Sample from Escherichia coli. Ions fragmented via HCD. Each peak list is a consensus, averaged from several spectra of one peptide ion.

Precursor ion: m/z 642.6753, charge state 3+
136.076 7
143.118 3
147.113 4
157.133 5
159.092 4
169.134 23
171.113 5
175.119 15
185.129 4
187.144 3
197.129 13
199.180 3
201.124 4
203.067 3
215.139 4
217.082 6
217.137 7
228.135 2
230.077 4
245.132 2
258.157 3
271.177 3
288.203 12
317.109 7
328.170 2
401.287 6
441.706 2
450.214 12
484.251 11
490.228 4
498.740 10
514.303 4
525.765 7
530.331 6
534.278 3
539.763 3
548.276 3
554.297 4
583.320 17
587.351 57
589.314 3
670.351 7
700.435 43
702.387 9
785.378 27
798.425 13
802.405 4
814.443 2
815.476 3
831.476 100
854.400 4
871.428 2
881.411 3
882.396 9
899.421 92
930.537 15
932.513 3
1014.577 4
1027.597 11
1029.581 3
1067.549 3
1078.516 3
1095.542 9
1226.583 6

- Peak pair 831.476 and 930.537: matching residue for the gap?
  The spacing comes out at 99.061. That corresponds to valine (V), residue mass 99.068.

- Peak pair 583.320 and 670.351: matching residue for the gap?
  Peak-to-peak difference 87.031; matches serine (S), residue mass 87.032.

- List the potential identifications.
  - RTPEVSDNPVMIGELLR (99%)

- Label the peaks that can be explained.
  175.119 y1
288.203 y2
401.287 y3
530.331 y4
587.351 y5
700.435 y6
831.476 y7
930.537 y8
1027.597 y9
514.303 y9 2+
258.157 b2
484.251 b4
583.320 b5
670.351 b6
785.378 b7
899.421 b8
450.214 b8 2+
498.740 b9 2+
1095.542 b10
548.276 b10 2+
1226.583 b11
271.177 y2-NH3
814.443 y7-NH3
881.411 b8-H2O
882.396 b8-NH3
441.706 b8-NH3 2+
490.228 b9-NH3 2+
1078.516 b10-NH3
539.763 b10-NH3 2+
871.428 a8
1067.549 a10
143.118 internal IG-CO
169.134 internal PV-CO
171.113 internal IG
197.129 internal PV
203.067 internal SD
217.137 internal MI-CO
230.077 internal DN
245.132 internal MI
317.109 internal SDN
328.170 internal PVM

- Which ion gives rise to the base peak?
  m/z 831.476 is identified as y7, representing the last 7 residues (MIGELLR), charge 1+.